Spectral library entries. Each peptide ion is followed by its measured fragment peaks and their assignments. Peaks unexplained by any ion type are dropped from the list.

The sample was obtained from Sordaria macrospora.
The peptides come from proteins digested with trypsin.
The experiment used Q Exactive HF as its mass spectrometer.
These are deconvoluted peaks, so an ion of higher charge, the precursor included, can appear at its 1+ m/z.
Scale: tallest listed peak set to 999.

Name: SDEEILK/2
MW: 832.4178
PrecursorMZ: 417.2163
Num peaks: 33
60.045 322 a_1
84.045 41 Imm-E-H2O
84.081 104 Imm-K-NH3
86.097 999 Imm-L/I
102.056 84 Imm-E
129.103 209 y_1-H2O
130.087 180 y_1-NH3
147.113 389 y_1
175.072 368 a_2
185.056 28 b_2-H2O
203.067 326 b_2
215.140 43 internal-EI-CO
217.082 33 internal-DE-CO
241.082 27 internal-EE-H2O
242.187 47 y_2-H2O
243.135 37 internal-EI
245.077 56 internal-DE
259.093 163 internal-EE
260.197 360 y_2
314.098 29 b_3-H2O
332.110 37 b_3
354.168 50 internal-EEI-H2O
372.177 129 internal-EEI
373.282 140 y_3
374.120 128 internal-DEE
443.140 29 b_4-H2O
461.152 42 b_4
484.313 38 y_4-H2O
487.205 55 internal-DEEI
502.325 87 y_4
613.355 91 y_5-H2O
631.367 280 y_5
746.395 121 y_6
Chance of being right: 0.99

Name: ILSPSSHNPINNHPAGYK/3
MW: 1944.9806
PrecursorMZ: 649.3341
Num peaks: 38
136.076 46 Imm-Y
147.113 75 y_1
157.098 69 internal-SP-CO
173.128 39 internal-LS-CO
185.093 73 internal-SP
199.181 674 a_2
201.123 90 internal-LS
225.098 48 internal-SH
226.119 44 internal-PAG
227.176 376 b_2
252.109 102 internal-HN
314.207 86 b_3
339.142 36 internal-SHN
367.198 88 y_3
389.184 60 internal-PAGY
409.183 46 internal-PSSH
426.173 42 internal-SSHN
438.232 57 y_4
523.227 150 internal-PSSHN
535.290 614 y_5
555.793 54 y_10²⁺
585.331 36 b_6
672.353 61 y_6
759.861 41 y_14-NH3²⁺
786.392 69 y_7
808.395 65 y_15-NH3²⁺
900.434 266 y_8
1110.570 653 y_10
1224.614 250 y_11
1361.677 119 y_12
1448.701 124 y_13
1535.740 111 y_14
1615.767 41 y_15-NH3
1616.760 62 y_15-NH3+i
1632.790 788 y_15
1701.801 298 y_16-H2O
1719.823 999 y_16
1832.899 133 y_17
Chance of being right: 0.99

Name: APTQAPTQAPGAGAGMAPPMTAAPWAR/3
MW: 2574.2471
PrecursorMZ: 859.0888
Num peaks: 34
226.119 20 internal-APG
283.140 43 internal-PGAG
309.156 11 internal-PTQ-H2O
327.165 15 internal-PTQ
354.177 30 internal-QAPG
398.204 45 b_4
411.199 46 internal-PGAGAG
469.242 63 b_5
512.264 10 y_4-NH3
529.290 53 y_4
569.277 23 internal-PPMTAA
600.324 31 y_5
671.364 28 y_6
772.411 56 y_7
778.380 11 y_16²⁺
795.401 46 b_8
848.428 16 b_9-H2O
849.415 32 b_9-NH3
866.438 192 b_9
903.453 40 y_8
982.493 18 y_9-H2O
1000.505 185 y_9
1020.512 61 b_11
1079.549 19 y_10-H2O
1091.552 65 b_12
1097.557 999 y_10
1148.572 96 b_13
1168.594 62 y_11
1219.608 40 b_14
1258.617 18 b_15-H2O
1276.629 92 b_15
1299.639 14 y_12
1356.657 26 y_13
1478.712 12 b_17
Chance of being right: 0.99

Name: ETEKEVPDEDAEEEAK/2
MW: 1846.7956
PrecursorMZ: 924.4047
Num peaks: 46
129.103 183 y_1-H2O
130.087 20 y_1-NH3
147.113 35 y_1
203.103 15 a_2
213.087 48 b_2-H2O
218.150 88 y_2
231.098 25 b_2
240.134 137 internal-EK-H2O
258.145 47 internal-EK
259.092 14 internal-EE
329.181 34 y_3-H2O
342.130 81 b_3-H2O
347.193 24 y_3
357.214 47 internal-KEV
360.141 34 b_3
369.176 27 internal-EKE-H2O
387.187 19 internal-EKE
457.156 45 internal-PDED
458.226 13 y_4-H2O
470.225 47 b_4-H2O
476.236 76 y_4
486.256 25 internal-EKEV
488.237 59 b_4
528.193 22 internal-PDEDA
589.284 16 a_5
599.268 226 b_5-H2O
605.276 44 y_5
617.279 193 b_5
657.236 48 internal-PDEDAE
676.315 103 y_6
688.352 47 a_6
698.336 169 b_6-H2O
716.348 253 b_6
791.340 46 y_7
809.362 19 y_14²⁺
920.388 70 y_8
1035.421 34 y_9
1114.452 42 y_10-H2O
1132.464 999 y_10
1231.533 230 y_11
1342.567 52 y_12-H2O
1360.574 149 y_12
1488.673 112 y_13
1630.675 17 b_14
1718.769 15 y_15
1847.802 274 p
Chance of being right: 0.99

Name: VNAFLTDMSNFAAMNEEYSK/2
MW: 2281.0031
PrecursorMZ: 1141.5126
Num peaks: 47
186.088 68 internal-NA
191.118 45 internal-AF-CO
197.093 47 b_2-NH3
214.119 561 b_2
216.135 38 y_2-H2O
219.113 111 internal-AF
233.165 58 internal-FL-CO
234.146 163 y_2
244.093 53 internal-NE
261.160 77 internal-FL
267.145 47 b_3-H2O
285.156 999 b_3
330.166 40 internal-LTD
332.198 103 internal-AFL
333.156 452 internal-NAF
373.134 58 internal-NEE
397.209 242 y_3
404.232 208 a_4
415.196 61 b_4-NH3
432.225 218 b_4
446.241 231 internal-NAFL
477.232 38 internal-FLTD
508.240 53 y_4-H2O
517.314 56 a_5
526.253 206 y_4
528.283 125 b_5-NH3
545.310 102 b_5
628.342 45 b_6-H2O
637.282 45 y_5-H2O
655.294 160 y_5
743.368 41 b_7-H2O
752.307 60 y_6-NH3
769.338 496 y_6
900.379 484 y_7
954.393 39 y_8-NH3
971.415 617 y_8
1042.452 552 y_9
1189.520 323 y_10
1303.560 270 y_11
1373.557 47 y_12-NH3
1390.599 397 y_12
1521.633 320 y_13
1619.654 57 y_14-NH3
1636.662 411 y_14
1720.687 65 y_15-NH3
1737.708 799 y_15
1850.803 187 y_16
Chance of being right: 0.99